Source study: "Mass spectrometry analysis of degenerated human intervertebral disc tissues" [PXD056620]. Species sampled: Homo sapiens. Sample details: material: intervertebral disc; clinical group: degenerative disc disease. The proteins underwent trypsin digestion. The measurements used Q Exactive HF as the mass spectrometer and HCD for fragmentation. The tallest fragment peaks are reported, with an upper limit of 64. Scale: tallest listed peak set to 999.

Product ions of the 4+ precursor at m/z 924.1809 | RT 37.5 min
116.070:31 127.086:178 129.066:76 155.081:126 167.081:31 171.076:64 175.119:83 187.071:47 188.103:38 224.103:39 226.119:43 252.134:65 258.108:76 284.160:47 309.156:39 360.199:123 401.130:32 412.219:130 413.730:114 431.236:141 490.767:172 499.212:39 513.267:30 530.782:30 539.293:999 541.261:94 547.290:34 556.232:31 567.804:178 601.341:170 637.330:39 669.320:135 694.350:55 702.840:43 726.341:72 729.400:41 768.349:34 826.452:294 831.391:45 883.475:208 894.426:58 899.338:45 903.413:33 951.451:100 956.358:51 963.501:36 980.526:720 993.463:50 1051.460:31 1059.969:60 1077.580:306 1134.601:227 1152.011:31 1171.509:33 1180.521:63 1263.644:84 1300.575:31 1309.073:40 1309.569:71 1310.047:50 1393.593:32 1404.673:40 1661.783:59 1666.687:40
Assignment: AGEP[+15.9949]GLQGPAGPP[+15.9949]GEKGEP[+15.9949]GDDGPSGAEGPPGPQGLAGQR
Match confidence: favoured
Peak assignments: 127.086 (int(GP-CO)), 129.066 (b2), 155.081 (int(GP)), 171.076 (int(P[+15.9949]G)), 175.119 (y1), 187.071 (int(GE)), 226.119 (int(PQ)), 252.134 (int(GPP)), 258.108 (b3), 284.160 (int(P[+15.9949]GL)), 309.156 (int(GPPG)), 360.199 (y3), 401.130 (int(P[+15.9949]GDD)), 412.219 (int(P[+15.9949]GLQ)), 413.730 (y8++), 431.236 (y4), 490.767 (y10++), 499.212 (int(PSGAEG)), 513.267 (a6), 530.782 (y11-NH3++), 539.293 (y11++), 541.261 (b6), 567.804 (y12++), 601.341 (y6), 669.320 (b7), 726.341 (b8), 729.400 (y7), 826.452 (y8), 831.391 (b18++), 883.475 (y9), 894.426 (b10), 951.451 (b11), 963.501 (y10-NH3), 980.526 (y10), 1059.969 (b23++), 1077.580 (y11), 1134.601 (y12), 1152.011 (b25++), 1171.509 (b26-H2O++), 1180.521 (b26++), 1263.644 (y13), 1309.073 (b29++), 1309.569 (b29++ isotope), 1661.783 (b18)